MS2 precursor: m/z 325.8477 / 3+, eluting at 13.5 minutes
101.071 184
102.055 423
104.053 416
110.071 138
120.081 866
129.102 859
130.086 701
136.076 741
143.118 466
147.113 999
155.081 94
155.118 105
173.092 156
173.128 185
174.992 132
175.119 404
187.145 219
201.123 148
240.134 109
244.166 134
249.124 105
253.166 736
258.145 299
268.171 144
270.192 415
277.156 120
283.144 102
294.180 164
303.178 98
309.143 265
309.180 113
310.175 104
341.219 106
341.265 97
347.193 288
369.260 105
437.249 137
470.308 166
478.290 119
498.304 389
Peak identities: y1 (147.113), y1-H2O (129.102), b2-NH3 (253.166), y1-NH3 (130.086), E immonium (102.055), M immonium (104.053), b2 (270.192), b4 (498.304), y2-H2O (258.145), y3 (347.193), a4 (470.308), b3 (369.260), a3 (341.265)
Top hit: LRVEMAEK 0.98
Modifications: none
Monoisotopic mass: 974.5219 Da
Error: -0.6 ppm
Share of listed intensity explained: 51%
Backbone bonds with an ion: 5 of 7
Protein: Myosin-10 (PAL_GLEAN10010236, L5JXR9)
Location: 1302-1309
Taxon: Pteropus alecto

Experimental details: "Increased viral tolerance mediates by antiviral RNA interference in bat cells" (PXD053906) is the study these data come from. Species: Pteropus alecto. PaKi cells infected with SINV-GFP (MOI 0.5, 24 h); lysates immunoprecipitated with J2 anti-dsRNA or IgG on Protein A/G beads, eluted in SDS buffer; nanoLC-MS/MS on Easy-nLC 1000 with Q Exactive; label-free intensity quantification. Sample details: strain: PaKi (bat kidney cell line); material: cell lysate immunoprecipitate; treatment: Sindbis virus (SINV-GFP) infection; dose: MOI 0.5; time: 24 h post infection; extract: IgG control pull-down. Digestion of the proteins employed trypsin. The peptide ions were fragmented by HCD; the mass spectrometer was Q Exactive HF.